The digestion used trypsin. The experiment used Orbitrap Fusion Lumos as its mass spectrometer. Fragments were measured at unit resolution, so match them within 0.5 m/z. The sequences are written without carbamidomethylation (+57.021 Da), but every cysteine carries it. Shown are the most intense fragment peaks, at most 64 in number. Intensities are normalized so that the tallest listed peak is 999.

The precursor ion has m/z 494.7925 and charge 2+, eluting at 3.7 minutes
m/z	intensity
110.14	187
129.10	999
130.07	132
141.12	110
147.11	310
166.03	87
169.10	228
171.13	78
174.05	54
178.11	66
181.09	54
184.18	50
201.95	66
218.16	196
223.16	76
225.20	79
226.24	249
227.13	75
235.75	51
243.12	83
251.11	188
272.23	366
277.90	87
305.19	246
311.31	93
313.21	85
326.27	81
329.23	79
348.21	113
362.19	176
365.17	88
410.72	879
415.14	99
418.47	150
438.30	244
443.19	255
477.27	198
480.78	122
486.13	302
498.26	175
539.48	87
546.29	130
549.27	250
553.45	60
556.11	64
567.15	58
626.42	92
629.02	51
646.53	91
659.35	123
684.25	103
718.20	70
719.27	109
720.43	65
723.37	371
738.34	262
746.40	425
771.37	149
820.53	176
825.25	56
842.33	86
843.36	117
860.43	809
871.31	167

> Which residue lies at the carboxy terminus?
Residue: lysine (K).

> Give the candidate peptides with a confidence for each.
{"KNSIQLSAK": 0.99}

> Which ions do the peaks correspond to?
147.11 [y1], 218.16 [y2], 305.19 [y3], 546.29 [y5], 659.35 [y6], 746.40 [y7], 860.43 [y8], 243.12 [b2], 443.19 [b4], 684.25 [b6], 771.37 [b7], 129.10 [y1-18], 225.20 [b2-18], 313.21 [b3-17], 486.13 [precursor-18^2+]

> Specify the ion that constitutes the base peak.
Ion: y1-18. m/z: 129.10. Corresponds to the last residue (K), charge 1+ after loss of water.

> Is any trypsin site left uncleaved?
Yes, 1; the enzyme did not cut after K1.